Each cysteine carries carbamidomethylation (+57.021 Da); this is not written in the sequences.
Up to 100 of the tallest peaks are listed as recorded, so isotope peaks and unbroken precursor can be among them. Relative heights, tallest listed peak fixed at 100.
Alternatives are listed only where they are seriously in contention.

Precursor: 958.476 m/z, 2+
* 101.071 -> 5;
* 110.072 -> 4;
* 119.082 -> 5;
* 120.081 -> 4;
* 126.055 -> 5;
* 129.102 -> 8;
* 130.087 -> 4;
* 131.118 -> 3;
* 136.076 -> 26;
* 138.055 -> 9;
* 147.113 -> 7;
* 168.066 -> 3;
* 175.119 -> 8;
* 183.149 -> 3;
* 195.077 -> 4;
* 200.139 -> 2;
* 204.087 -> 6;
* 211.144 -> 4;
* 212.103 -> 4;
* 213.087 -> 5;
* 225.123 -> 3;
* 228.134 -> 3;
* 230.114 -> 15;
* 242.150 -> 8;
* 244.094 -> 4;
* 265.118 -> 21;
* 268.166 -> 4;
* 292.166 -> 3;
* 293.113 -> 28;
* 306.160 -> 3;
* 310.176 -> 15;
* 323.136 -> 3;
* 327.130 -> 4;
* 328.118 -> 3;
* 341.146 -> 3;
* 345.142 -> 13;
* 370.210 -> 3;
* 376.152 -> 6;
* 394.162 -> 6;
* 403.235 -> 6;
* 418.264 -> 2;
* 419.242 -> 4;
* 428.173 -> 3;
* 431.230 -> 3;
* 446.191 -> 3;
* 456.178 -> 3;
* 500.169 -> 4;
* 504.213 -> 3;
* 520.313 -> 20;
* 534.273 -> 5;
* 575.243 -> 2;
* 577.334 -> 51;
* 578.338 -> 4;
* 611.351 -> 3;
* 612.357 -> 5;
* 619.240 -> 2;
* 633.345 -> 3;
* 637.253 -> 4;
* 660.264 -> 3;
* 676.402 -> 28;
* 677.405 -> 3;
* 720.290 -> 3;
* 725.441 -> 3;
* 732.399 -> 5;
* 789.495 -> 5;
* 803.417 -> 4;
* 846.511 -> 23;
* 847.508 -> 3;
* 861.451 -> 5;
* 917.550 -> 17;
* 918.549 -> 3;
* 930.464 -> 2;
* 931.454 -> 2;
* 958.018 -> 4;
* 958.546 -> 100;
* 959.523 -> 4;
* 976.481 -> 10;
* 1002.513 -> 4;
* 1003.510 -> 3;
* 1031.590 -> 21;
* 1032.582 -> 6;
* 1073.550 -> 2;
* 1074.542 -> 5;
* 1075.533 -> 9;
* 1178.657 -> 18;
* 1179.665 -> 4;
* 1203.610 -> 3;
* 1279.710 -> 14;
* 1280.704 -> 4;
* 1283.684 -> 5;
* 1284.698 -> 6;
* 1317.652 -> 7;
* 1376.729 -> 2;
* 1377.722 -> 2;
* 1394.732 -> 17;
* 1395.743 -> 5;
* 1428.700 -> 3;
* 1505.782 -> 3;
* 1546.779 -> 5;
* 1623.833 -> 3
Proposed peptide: YETQDTFNAGIVGPLYK - 99%
Molecular formula: C88H130N20O28
Calculated monoisotopic mass: 1914.9363 Da
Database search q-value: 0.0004
Source protein: Prominin-1 (Prom1, O54990)
Measured neutral mass: 1914.937 Da
Labelled peaks: 577.334 (y5); 676.402 (y6); 293.113 (b2); 136.076 (immonium Y); 846.511 (y8); 265.118 (a2); 1031.590 (y10); 520.313 (y4); 1178.657 (y11); 917.550 (y9); 1394.732 (y13); 310.176 (y2); 230.114 (internal TQ); 1279.710 (y12); 345.142 (internal TQD); 242.150 (internal AGI); 129.102 (y1-H2O); 147.113 (y1); 376.152 (b3-H2O); 394.162 (b3); 789.495 (y7); 101.071 (immonium Q); 1395.743 (y13 iso1); 244.094 (internal QD); 212.103 (internal TQ-H2O); 327.130 (internal TQD-H2O); 211.144 (internal PL); 268.166 (internal GPL); 578.338 (y5 iso1); 130.087 (y1-NH3); 120.081 (immonium F); 803.417 (y15-H2O 2+); 1280.704 (y12 iso1); 1179.665 (y11 iso1); 637.253 (b5); 431.230 (internal GPLY); 1623.833 (y15); 446.191 (internal TQDT); 183.149 (internal PL-CO); 677.405 (y6 iso1); 504.213 (b4-H2O); 847.508 (y8 iso1); 918.549 (y9 iso1); 720.290 (b6-H2O); 292.166 (y2-H2O); 619.240 (b5-H2O); 1377.722 (y13-H2O iso1); 1376.729 (y13-H2O)

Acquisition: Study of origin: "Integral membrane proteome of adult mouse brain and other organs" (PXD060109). The sample is from Mus musculus. Conditions of this sample: genotype: wild type; material: kidney; extract: integral membrane fraction (carbonate-extracted); time: adult. The digest was prepared with trypsin.